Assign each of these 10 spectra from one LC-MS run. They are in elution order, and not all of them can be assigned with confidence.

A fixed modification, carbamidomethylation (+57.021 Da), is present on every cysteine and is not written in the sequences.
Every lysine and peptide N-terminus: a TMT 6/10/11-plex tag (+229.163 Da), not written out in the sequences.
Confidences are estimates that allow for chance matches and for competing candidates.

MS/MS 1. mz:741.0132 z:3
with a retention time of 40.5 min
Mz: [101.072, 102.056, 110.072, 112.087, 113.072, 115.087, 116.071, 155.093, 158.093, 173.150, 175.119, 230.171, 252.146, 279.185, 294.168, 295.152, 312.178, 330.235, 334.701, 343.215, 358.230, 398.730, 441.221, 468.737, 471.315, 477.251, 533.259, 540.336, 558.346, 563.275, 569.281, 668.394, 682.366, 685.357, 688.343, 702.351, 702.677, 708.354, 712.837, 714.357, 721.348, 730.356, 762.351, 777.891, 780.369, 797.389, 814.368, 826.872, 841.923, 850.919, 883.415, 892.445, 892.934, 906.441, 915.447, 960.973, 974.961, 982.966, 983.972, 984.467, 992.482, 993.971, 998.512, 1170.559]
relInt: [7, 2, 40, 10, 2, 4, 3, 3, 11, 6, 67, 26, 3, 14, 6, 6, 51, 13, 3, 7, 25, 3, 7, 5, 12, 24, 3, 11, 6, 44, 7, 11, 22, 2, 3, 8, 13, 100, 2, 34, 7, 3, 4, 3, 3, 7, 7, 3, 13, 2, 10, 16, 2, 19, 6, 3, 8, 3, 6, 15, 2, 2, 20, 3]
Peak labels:
mz,ion
101.072,Q immonium
102.056,E immonium
110.072,H immonium
112.087,R-17 immonium
158.093,y1-17
175.119,y1
230.171,tag ion
294.168,y2-18
295.152,y2-17
312.178,y2
330.235,a1
358.230,b1
441.221,y3
468.737,y7-17^2
471.315,b2
477.251,y7^2
540.336,b3-98
563.275,y9^2
569.281,y4
668.394,b4-98
682.366,y5
708.354,precursor-98^3
721.348,b11-98^2
777.891,b12-98^2
780.369,y6-17
797.389,y6
826.872,b12^2
841.923,b13-98^2
883.415,y15-98^2
906.441,b14-98^2
998.512,b7-98
1170.559,b9-98
Matches:
1. QLS(ph)QQSDGDRDLQEHR [medium]
2. QLSQQS(ph)DGDRDLQEHR [very low]
The peaks do not settle the modification site.
Observed mass: 2220.018 Da

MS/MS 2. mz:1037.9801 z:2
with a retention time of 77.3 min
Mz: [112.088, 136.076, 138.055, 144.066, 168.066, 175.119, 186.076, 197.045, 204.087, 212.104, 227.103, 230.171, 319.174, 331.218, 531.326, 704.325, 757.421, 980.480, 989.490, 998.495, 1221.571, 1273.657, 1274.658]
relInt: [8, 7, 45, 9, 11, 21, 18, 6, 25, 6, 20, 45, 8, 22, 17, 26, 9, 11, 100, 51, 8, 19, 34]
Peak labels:
mz,ion
112.088,R-17 immonium
136.076,Y immonium
175.119,y1
230.171,tag ion
319.174,y3
331.218,b1
531.326,y5
704.325,b5-98
757.421,y7
1273.657,y12
Matches:
1. TSCGS(ph)PNYAAPEVISGR [medium]
2. TS(ph)CGSPNYAAPEVISGR [very low]
The peaks do not settle the modification site.
Observed mass: 2073.946 Da

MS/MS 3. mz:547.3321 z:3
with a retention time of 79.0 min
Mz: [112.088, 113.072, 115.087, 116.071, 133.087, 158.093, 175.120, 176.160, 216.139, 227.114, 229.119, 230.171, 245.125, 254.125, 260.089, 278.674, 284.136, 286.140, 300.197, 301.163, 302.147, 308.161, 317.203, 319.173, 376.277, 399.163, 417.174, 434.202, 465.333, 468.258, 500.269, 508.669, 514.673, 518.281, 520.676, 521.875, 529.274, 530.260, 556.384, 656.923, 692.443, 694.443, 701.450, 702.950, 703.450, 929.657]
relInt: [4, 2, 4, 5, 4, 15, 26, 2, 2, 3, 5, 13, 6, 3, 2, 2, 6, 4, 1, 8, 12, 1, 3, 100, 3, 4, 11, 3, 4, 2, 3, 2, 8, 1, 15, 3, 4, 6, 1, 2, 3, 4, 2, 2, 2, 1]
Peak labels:
mz,ion
230.171,tag ion
317.203,b1
376.277,y1
465.333,y4^2
500.269,b3-98
514.673,precursor-98^3
521.875,y5^2
556.384,y6-98^2
929.657,y4
Matches:
1. SNS(ph)LPVKK [fairly high]
Modified residues: phosphorylation on S3
Precursor error: +4.0 ppm
Cleavages seen: 4 of 7
Observed mass: 1638.974 Da
Stretches of unproven order: N2-S3, P5-K7

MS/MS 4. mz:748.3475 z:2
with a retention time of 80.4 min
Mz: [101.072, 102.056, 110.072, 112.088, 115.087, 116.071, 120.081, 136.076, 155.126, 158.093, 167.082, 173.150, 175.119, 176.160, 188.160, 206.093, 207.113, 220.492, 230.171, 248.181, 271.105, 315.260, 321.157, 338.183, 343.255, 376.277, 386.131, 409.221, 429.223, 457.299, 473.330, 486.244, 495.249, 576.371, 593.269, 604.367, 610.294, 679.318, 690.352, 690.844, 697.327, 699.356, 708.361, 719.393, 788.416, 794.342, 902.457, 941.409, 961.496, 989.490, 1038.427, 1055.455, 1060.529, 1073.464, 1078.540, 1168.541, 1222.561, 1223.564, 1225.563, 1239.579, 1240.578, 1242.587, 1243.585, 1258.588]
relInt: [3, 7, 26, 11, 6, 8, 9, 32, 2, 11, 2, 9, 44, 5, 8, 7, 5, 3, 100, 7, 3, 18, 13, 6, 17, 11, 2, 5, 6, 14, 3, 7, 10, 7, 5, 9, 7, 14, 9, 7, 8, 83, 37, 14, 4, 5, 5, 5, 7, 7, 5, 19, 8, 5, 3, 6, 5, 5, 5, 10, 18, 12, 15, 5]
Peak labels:
mz,ion
112.088,R-17 immonium
120.081,F immonium
136.076,Y immonium
158.093,y1-17
175.119,y1
230.171,tag ion
315.260,a1
321.157,y2-17
338.183,y2
343.255,b1
409.221,y3
457.299,b2
576.371,a3
593.269,y5-17
604.367,b3
610.294,y5
679.318,y6-98
699.356,precursor-98^2
719.393,b4
788.416,b5-98
794.342,y7-98
902.457,b6-98
941.409,y8-98
989.490,b7-98
1055.455,y9-98
1060.529,b8-98
Matches:
1. INFDS(ph)NSAYR [high]
Modified residues: phosphorylation on S5
Precursor error: +6.5 ppm
Cleavages seen: 8 of 9
Observed mass: 1494.680 Da
Stretches of unproven order: N6-S7

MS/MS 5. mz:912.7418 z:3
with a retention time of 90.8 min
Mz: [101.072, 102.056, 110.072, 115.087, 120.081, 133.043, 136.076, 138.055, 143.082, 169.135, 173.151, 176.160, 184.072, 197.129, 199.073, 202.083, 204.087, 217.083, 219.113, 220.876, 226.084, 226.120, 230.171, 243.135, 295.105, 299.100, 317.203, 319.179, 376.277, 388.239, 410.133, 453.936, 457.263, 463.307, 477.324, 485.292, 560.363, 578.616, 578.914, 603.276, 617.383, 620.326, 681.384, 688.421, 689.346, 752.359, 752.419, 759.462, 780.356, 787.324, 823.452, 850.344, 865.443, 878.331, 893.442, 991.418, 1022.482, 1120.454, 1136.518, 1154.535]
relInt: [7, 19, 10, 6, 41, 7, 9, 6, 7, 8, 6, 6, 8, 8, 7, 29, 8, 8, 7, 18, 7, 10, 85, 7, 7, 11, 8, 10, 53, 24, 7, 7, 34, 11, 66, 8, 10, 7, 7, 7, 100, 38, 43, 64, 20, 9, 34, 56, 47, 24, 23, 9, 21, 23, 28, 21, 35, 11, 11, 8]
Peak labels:
mz,ion
102.056,E immonium
115.087,AA-28 internal
120.081,F immonium
133.043,C(cam) immonium
136.076,Y immonium
143.082,AA internal
184.072,NS-18 internal
199.073,SE-18 internal
202.083,NS internal
217.083,SE internal
219.113,FA internal
230.171,tag ion
243.135,LE internal
317.203,b1
376.277,y1
388.239,b2
457.263,b3-98
477.324,y2
560.363,y3-64
617.383,y4-64
620.326,b4-98
681.384,y4
688.421,y5-64
752.419,y5
759.462,y6-64
780.356,b5-98
823.452,y6
850.344,a5
878.331,b5
893.442,b6-98
991.418,b6
1022.482,b7-98
1120.454,b7
1136.518,b8-98
Matches:
1. SAS(ph)YCLENSEDNSFAAGM(ox)TK [high]
Modified residues: phosphorylation on S3 and oxidation on M18
Precursor error: +6.4 ppm
Cleavages seen: 10 of 19
Observed mass: 2735.204 Da
Stretches of unproven order: S3-C5, N8-F14, G17-M18

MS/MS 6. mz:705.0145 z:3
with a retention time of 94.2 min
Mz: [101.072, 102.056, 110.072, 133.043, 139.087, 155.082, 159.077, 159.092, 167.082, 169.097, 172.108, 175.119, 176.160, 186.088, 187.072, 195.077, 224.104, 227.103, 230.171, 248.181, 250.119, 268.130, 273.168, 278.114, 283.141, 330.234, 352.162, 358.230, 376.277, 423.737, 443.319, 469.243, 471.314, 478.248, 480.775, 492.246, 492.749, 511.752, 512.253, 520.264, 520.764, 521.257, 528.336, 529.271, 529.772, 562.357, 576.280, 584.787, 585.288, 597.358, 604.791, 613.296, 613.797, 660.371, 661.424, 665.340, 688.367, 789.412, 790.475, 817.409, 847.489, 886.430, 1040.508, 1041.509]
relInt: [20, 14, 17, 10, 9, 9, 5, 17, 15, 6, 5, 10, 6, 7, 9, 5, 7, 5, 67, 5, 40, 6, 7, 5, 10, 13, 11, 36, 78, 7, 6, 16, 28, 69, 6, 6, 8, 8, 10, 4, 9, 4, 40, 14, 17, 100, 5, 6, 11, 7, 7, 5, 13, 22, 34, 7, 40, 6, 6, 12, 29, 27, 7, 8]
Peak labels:
mz,ion
101.072,Q immonium
102.056,E immonium
133.043,C(cam) immonium
155.082,PG internal
159.077,GE-28 internal
159.092,W immonium
186.088,GQ internal
187.072,GE internal
230.171,tag ion
273.168,y2-17^2
283.141,PGQ internal
330.234,a1
358.230,b1
376.277,y1
443.319,a2
471.314,b2
528.336,b3
562.357,y2
660.371,a4
661.424,y3
688.367,b4
789.412,a5
790.475,y4
817.409,b5
847.489,y5
886.430,b6-98
1040.508,b8-98
1041.509,b8-98 M+1
Matches:
1. QLGCES(ph)PGQGEVWK [high]
Modified residues: phosphorylation on S6
Precursor error: +4.7 ppm
Cleavages seen: 10 of 13
Observed mass: 2112.022 Da
Stretches of unproven order: S6-Q9

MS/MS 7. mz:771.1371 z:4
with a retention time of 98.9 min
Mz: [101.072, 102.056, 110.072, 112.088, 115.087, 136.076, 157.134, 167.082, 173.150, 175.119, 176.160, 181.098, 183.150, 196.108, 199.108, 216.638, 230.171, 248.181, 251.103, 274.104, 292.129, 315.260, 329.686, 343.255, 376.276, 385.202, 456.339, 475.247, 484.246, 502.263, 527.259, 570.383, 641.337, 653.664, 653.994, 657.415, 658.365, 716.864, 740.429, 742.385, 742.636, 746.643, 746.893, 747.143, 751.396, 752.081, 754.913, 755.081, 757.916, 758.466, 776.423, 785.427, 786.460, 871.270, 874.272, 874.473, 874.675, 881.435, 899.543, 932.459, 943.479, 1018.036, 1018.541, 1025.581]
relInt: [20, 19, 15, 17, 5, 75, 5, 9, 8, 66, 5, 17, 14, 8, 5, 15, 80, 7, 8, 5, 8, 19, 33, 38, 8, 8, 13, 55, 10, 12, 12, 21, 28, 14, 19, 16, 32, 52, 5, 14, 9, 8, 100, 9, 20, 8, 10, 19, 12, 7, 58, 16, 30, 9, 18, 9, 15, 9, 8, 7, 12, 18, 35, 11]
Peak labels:
mz,ion
101.072,Q immonium
102.056,E immonium
112.088,R-17 immonium
136.076,Y immonium
175.119,y1
216.638,y3^2
230.171,tag ion
274.104,SAD internal
292.129,YQ internal
315.260,a1
329.686,y5^2
343.255,b1
385.202,y6-17^2
456.339,b2
475.247,y7^2
527.259,PSRAD internal
570.383,b3
641.337,y5-17
653.664,y17^3
653.994,y17^3 M+1
657.415,b4
658.365,y5
716.864,y12^2
746.643,precursor-98^4
758.466,a5
776.423,b13-98^2
786.460,b5
899.543,b6
932.459,y7-17
1018.036,b18-98^2
1018.541,b18-98^2 M+1
1025.581,b8-98
Matches:
1. LINSELGS(ph)PSRADPLSADYQPETRR [fairly high]
2. LINSELGSPS(ph)RADPLSADYQPETRR [very low]
The peaks do not settle the modification site.
Modified residues: phosphorylation on S8
Precursor error: +2.0 ppm
Cleavages seen: 12 of 24
Observed mass: 3080.519 Da
Stretches of unproven order: G7-S8, P9-D13, P14-D18, Y19-Q20, P21-E22, T23-R24

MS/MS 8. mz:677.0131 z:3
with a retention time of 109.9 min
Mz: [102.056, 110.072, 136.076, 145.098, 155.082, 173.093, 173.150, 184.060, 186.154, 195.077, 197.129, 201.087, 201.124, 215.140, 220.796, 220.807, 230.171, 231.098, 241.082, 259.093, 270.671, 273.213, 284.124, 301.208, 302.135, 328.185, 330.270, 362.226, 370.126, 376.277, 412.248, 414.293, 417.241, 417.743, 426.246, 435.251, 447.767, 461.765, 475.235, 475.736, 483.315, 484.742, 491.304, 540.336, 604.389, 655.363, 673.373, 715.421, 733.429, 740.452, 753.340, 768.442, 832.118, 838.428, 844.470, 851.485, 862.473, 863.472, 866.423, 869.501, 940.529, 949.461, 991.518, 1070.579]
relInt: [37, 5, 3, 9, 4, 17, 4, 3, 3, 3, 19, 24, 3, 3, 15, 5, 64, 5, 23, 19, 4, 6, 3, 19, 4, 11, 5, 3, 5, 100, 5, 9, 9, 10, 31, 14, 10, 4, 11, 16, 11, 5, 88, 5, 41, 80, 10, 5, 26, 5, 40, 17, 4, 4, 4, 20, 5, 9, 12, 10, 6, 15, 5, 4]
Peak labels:
mz,ion
102.056,E immonium
145.098,TA-28 internal
155.082,TA-18 internal
173.093,TA internal
197.129,LT-18 internal
201.087,AE internal
215.140,LT internal
230.171,tag ion
231.098,EE-28 internal
241.082,EE-18 internal
259.093,EE internal
273.213,a1
284.124,TAE-18 internal
301.208,b1
302.135,TAE internal
376.277,y1
414.293,b2
483.315,b3-98
491.304,y2
540.336,b4-98
604.389,y3
655.363,b5-98
715.421,y4-18
733.429,y4
753.340,b5
768.442,b6-98
838.428,a6
844.470,y5-18
862.473,y5
866.423,b6
869.501,b7-98
940.529,b8-98
949.461,b7-18
991.518,y6
Matches:
1. AIS(ph)GDLTAEEELDK [high]
Modified residues: phosphorylation on S3
Precursor error: +5.2 ppm
Cleavages seen: 10 of 13
Observed mass: 2028.017 Da
Stretches of unproven order: S3-D5, T7-A8

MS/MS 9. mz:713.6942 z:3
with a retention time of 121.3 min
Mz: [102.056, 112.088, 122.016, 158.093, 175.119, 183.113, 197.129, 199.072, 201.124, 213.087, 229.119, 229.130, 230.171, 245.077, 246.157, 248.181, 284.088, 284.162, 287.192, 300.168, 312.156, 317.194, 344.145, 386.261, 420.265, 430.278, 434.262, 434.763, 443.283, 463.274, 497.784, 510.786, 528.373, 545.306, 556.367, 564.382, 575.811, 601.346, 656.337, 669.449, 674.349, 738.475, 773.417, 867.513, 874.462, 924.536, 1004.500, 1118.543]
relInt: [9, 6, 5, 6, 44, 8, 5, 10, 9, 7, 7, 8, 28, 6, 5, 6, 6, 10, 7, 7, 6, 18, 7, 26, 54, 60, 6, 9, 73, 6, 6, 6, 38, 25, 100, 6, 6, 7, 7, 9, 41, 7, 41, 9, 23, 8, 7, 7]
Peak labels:
mz,ion
102.056,E immonium
112.088,R-17 immonium
158.093,y1-17
175.119,y1
183.113,TV-18 internal
201.124,TV internal
229.119,VE internal
229.130,y2-17
230.171,tag ion
245.077,ED internal
246.157,y2
287.192,b1
300.168,y3-17
317.194,y3
344.145,VED internal
386.261,b2
430.278,y4
443.283,b3
528.373,a4
545.306,y5
556.367,b4
656.337,y6-18
669.449,b5
674.349,y6
738.475,b6-98
773.417,y7
867.513,b7-98
874.462,y8
924.536,b8-98
1004.500,b8-18
1118.543,b9-18
Matches:
1. GVGIIS(ph)EGNETVEDIAAR [high]
Modified residues: phosphorylation on S6
Precursor error: +6.9 ppm
Cleavages seen: 13 of 17
Observed mass: 2138.061 Da
Stretches of unproven order: S6-E10

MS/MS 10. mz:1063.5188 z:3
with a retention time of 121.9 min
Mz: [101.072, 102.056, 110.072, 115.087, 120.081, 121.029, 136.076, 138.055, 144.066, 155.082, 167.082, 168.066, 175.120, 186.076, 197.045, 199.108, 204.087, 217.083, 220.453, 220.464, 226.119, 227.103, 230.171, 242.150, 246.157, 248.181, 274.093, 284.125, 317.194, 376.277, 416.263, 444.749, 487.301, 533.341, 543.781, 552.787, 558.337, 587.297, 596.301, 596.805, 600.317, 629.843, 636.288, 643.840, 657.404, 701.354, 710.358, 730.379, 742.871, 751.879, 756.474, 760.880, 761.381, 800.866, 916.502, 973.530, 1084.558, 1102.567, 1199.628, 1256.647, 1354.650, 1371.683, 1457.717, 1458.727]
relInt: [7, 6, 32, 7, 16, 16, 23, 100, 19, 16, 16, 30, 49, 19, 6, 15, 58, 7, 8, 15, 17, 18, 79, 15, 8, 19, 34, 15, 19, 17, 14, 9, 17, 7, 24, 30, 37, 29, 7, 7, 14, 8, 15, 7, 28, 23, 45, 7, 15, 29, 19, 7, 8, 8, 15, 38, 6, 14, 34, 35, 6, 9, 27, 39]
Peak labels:
mz,ion
102.056,E immonium
120.081,F immonium
155.082,GP internal
175.120,y1
199.108,PE-28 internal
217.083,TD internal
227.103,PE internal
230.171,tag ion
242.150,VAA internal
246.157,y2
284.125,GPE internal
317.194,y3
416.263,y4
444.749,b7-98^2
487.301,y5
533.341,b2
552.787,b9-98^2
558.337,y6
596.301,b10-98^2
596.805,b10-98^2 M+1
600.317,y12^2
636.288,b10-18^2
657.404,y7
710.358,b12-98^2
756.474,y8
760.880,b13-98^2
761.381,b13-98^2 M+1
800.866,b13-18^2
916.502,y9
973.530,y10
1084.558,y11-18
1102.567,y11
1199.628,y12
1256.647,y13
1457.717,y15
1458.727,b28-98^2
Matches:
1. FRGAASS(ph)TDSLDTLSNGPEGCVVAAVAAR [low]
2. FRGAAS(ph)STDSLDTLSNGPEGCVVAAVAAR [low]
The peaks do not settle the modification site.
Observed mass: 3187.535 Da

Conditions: Taxonomy: Mus musculus. Sample conditions: method: TMT labelled, phosphopeptide enrichment, LC-MS/MS. The digest was prepared with trypsin. Fragmentation was carried out by HCD.